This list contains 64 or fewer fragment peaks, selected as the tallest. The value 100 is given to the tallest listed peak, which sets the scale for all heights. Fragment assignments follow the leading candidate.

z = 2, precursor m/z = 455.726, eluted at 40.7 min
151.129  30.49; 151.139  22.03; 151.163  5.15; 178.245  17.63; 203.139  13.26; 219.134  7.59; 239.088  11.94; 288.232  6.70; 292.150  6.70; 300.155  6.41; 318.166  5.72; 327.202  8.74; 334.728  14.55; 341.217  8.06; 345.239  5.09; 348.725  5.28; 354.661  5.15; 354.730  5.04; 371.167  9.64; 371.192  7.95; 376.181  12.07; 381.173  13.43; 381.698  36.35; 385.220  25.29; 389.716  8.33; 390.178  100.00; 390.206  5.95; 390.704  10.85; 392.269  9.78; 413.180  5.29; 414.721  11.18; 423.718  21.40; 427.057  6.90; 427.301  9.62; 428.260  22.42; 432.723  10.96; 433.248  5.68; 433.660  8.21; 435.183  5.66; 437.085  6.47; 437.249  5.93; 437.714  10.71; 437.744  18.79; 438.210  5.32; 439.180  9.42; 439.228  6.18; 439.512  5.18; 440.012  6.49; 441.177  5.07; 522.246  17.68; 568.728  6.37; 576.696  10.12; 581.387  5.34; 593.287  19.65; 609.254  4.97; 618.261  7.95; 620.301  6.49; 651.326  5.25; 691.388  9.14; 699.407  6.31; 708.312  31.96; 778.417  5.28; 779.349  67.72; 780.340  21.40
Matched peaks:
  203.139 y2 +AL
  318.166 y3 +D
  522.246 b4
  593.287 b5 +A
  708.312 b6 +D
  354.661 b6++
  779.349 b7 +A
  390.178 b7++
  300.155 y3-H2O
  371.192 y4-H2O
  381.173 b7-H2O++
Best hit: M[Oxidation]RAFADAL
ID confidence: near certain
PTMs: oxidation on M1
Elemental formula: C39H63N11O12S
Intensity explained: 34%
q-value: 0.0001
Source protein: T-complex protein 1 subunit epsilon (CCT5, P48643)
Taxon: Homo sapiens
Precursor neutral mass: 909.437 Da
Order not shown by the fragments: M1-F4

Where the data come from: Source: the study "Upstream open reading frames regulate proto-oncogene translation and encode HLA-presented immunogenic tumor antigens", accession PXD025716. This sample is of Homo sapiens origin. Sample conditions: material: CD34-enriched hematopoietic progenitor cells from mobilized blood; clinical group: benign (no hematological malignancy); extract: HLA class I peptides (W6/32 immunoaffinity); method: nano-LC-MS/MS, Orbitrap Fusion Lumos, CID, positive. Proteolytic digestion was not part of the sample preparation. Spectra were acquired by CID fragmentation.